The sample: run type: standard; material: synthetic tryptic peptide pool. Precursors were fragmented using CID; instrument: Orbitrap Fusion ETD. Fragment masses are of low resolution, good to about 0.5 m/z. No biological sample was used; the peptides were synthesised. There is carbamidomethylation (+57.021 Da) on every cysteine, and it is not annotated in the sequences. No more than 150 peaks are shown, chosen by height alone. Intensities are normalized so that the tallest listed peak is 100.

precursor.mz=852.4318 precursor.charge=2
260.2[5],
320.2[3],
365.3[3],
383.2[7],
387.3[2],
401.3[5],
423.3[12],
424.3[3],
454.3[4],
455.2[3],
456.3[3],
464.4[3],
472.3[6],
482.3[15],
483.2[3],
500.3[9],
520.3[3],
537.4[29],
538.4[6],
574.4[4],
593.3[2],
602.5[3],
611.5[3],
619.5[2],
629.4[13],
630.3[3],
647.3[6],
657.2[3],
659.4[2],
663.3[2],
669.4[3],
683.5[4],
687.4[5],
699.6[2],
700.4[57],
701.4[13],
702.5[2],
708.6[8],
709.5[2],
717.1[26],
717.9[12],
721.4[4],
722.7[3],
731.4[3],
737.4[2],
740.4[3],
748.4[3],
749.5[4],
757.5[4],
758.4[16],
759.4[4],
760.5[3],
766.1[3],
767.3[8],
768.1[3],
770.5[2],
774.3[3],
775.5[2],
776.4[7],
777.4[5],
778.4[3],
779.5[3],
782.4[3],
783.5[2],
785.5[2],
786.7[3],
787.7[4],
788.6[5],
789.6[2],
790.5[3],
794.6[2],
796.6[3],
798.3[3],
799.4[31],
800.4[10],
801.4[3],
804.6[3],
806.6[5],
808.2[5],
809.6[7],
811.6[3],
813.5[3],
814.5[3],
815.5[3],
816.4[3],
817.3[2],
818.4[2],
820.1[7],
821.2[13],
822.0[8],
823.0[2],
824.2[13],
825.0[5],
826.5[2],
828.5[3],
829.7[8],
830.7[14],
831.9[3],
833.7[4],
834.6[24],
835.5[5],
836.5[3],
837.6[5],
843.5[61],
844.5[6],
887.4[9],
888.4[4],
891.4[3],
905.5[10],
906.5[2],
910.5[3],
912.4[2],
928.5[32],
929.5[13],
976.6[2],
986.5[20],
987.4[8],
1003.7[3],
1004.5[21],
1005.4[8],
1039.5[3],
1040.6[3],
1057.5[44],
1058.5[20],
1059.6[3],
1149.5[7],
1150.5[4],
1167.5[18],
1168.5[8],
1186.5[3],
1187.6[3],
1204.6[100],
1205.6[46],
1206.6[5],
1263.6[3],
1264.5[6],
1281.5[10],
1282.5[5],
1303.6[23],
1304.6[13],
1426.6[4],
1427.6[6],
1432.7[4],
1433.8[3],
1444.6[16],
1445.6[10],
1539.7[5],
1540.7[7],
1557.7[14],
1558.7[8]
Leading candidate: LGTEVFEEVYNYLK
Match confidence: 99%
Mods: none
Formula: C80H118N16O25
Intensity explained: 70%
Residues the ladder does not order: L1-G2
Peaks accounted for: [(260.2, "y2"), (383.2, "b4-H2O"), (423.3, "y3"), (424.3, "y3 iso1"), (472.3, "a5"), (482.3, "b5-H2O"), (483.2, "b5-H2O iso1"), (500.3, "b5"), (537.4, "y4"), (538.4, "y4 iso1"), (629.4, "b6-H2O"), (630.3, "b6-H2O iso1"), (647.3, "b6"), (700.4, "y5"), (701.4, "y5 iso1"), (717.1, "y11++"), (758.4, "b7-H2O or y12-H2O++"), (767.3, "y12++"), (776.4, "b7"), (799.4, "y6"), (800.4, "y6 iso1"), (843.5, "precursor-H2O++"), (887.4, "b8-H2O"), (888.4, "b8-H2O iso1"), (905.5, "b8"), (906.5, "b8 iso1"), (910.5, "y7-H2O"), (928.5, "y7"), (929.5, "y7 iso1"), (986.5, "b9-H2O"), (987.4, "b9-H2O iso1"), (1004.5, "b9"), (1005.4, "b9 iso1"), (1039.5, "y8-H2O"), (1057.5, "y8"), (1058.5, "y8 iso1"), (1149.5, "b10-H2O"), (1150.5, "b10-H2O iso1"), (1167.5, "b10"), (1168.5, "b10 iso1"), (1186.5, "y9-H2O"), (1204.6, "y9"), (1205.6, "y9 iso1"), (1263.6, "b11-H2O"), (1264.5, "b11-NH3"), (1281.5, "b11"), (1282.5, "b11 iso1"), (1303.6, "y10"), (1304.6, "y10 iso1"), (1426.6, "b12-H2O"), (1427.6, "b12-NH3"), (1432.7, "y11"), (1433.8, "y11 iso1"), (1444.6, "b12"), (1445.6, "b12 iso1"), (1539.7, "b13-H2O"), (1540.7, "b13-NH3"), (1557.7, "b13"), (1558.7, "b13 iso1")]